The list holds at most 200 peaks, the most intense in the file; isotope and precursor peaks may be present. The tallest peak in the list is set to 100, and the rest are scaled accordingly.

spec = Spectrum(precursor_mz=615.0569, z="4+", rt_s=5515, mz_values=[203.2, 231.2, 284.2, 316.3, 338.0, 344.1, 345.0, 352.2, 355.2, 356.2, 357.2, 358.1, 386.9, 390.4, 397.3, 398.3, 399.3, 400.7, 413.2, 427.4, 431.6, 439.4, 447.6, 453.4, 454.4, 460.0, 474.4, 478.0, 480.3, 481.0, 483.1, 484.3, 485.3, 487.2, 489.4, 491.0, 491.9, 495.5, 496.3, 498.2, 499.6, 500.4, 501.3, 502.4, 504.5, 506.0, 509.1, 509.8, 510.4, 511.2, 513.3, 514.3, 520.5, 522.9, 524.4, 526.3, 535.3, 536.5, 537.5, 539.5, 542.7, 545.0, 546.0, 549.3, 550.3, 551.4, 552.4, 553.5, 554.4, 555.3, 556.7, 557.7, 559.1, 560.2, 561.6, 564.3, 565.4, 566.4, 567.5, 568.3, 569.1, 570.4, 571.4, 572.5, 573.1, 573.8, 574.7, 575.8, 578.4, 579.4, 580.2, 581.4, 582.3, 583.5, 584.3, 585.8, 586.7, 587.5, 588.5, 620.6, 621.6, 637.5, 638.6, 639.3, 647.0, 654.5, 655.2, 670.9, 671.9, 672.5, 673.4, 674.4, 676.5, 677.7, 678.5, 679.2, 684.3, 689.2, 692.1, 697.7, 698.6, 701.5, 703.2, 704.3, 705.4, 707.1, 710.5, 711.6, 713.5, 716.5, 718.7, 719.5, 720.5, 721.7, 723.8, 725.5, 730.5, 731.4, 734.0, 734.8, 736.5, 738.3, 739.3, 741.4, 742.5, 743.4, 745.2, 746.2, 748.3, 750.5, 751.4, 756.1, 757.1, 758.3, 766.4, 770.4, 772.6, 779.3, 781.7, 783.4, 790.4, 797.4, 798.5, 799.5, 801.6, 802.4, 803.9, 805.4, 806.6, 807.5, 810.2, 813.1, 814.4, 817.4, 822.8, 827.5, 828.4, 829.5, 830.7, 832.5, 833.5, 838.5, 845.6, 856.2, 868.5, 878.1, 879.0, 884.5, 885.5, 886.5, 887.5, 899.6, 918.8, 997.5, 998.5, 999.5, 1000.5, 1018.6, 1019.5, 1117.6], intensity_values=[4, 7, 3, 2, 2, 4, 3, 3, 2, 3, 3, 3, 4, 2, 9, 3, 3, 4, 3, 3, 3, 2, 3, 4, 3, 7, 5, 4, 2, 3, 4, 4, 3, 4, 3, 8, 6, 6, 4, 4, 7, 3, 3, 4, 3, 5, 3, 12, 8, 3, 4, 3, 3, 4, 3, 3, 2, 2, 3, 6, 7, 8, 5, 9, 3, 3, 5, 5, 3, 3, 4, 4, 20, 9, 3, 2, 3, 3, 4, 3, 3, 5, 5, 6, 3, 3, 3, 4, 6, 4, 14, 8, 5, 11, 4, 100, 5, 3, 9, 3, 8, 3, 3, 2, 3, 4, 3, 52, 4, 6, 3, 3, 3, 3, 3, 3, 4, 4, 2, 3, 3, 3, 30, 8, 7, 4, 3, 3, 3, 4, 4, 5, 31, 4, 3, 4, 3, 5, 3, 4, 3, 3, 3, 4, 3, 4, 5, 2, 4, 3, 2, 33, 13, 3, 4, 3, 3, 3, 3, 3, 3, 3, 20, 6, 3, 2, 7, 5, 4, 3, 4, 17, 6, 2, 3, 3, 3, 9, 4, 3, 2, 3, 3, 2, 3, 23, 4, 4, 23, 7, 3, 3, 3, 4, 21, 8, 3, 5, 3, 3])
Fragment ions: 549.3: y9^2, 621.6: y11^2 +GS, 670.9: y12^2 +V, 720.5: y13^2 +V, 756.1: y14^2 +A, 829.5: y15^2 +F, 878.1: y16^2 +P, 585.8: y16^3, 703.2: b5, 1018.6: b8 +PFA, 509.8: b8^2, 1117.6: b9 +V, 559.1: b9^2, 704.3: b5+i, 1019.5: b8+i
Top candidate: FR(+10.01)EM(+15.99)IPFAVVGSDHEYQVNGK(+8.01) [99%]
Formula: C97[13C]12H163N23[15N]6O33S | Precursor mass error: +2.9 ppm | Share of listed intensity explained: 30% | Bond coverage: 7 of 20 | Protein match: Septin-9 (SEPTIN9, Q9UHD8) | Residues: 491-511 | Taxon: Homo sapiens | Observed mass: 2456.198 Da

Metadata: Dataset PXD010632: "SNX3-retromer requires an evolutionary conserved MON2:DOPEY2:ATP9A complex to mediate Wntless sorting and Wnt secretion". In terms of species, the sample is from Homo sapiens. The enzyme used for digestion was trypsin. Instrument: LTQ Orbitrap Velos, CID. Fragment tolerance: 0.5 m/z.